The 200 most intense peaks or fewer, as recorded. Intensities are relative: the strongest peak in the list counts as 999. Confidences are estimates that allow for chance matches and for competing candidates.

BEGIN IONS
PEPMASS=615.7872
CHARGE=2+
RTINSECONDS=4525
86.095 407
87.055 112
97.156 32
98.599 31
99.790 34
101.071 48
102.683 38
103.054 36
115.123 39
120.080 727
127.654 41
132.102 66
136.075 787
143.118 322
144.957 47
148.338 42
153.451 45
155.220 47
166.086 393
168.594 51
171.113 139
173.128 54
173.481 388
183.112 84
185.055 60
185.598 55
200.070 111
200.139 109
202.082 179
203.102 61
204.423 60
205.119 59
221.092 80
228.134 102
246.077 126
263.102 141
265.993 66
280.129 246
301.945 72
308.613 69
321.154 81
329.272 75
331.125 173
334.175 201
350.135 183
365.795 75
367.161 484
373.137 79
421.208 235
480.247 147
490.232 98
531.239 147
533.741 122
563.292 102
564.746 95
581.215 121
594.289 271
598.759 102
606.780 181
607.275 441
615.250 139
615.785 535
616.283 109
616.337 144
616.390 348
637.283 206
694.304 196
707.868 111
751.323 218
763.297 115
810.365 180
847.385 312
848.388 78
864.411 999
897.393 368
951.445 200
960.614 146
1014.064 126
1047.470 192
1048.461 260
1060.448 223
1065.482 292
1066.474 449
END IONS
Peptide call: GLYSSENISNF (very strong)
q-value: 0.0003
Species: Homo sapiens
Residues the ladder does not order: G1-L2, S5-E6
Explained peaks:
m/z 86.095: immonium L/I
m/z 87.055: immonium N
m/z 120.080: immonium F
m/z 136.075: immonium Y
m/z 143.118: a2
m/z 166.086: y1
m/z 171.113: b2
m/z 200.139: int(NI-28)
m/z 202.082: int(SN)
m/z 228.134: int(NI)
m/z 263.102: y2-17
m/z 280.129: y2
m/z 331.125: int(SEN)
m/z 334.175: b3
m/z 350.135: y3-17
m/z 367.161: y3
m/z 421.208: b4
m/z 480.247: y4
m/z 490.232: b5-18
m/z 594.289: y5
m/z 606.780: parent-18(2+)
m/z 607.275: parent-17(2+)
m/z 615.785: parent(2+)
m/z 616.283: parent(2+)+i
m/z 637.283: b6
m/z 751.323: b7
m/z 810.365: y7
m/z 847.385: b8-17
m/z 848.388: b8-17+i
m/z 864.411: b8
m/z 897.393: y8
m/z 951.445: b9
m/z 1047.470: b10-18
m/z 1048.461: b10-17
m/z 1060.448: y9
m/z 1065.482: b10

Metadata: Sample source (organism): Homo sapiens. Sample details: run type: fraction series; strain: SK-N-MC expressing HLA-A*02:01; material: cells; health: Ewing sarcoma; treatment: untreated; extract: HLA class I peptides (bb7.2 immunoprecipitation); fraction: 1. Digestion: none; peptides measured without protease treatment. Recorded on Orbitrap Fusion.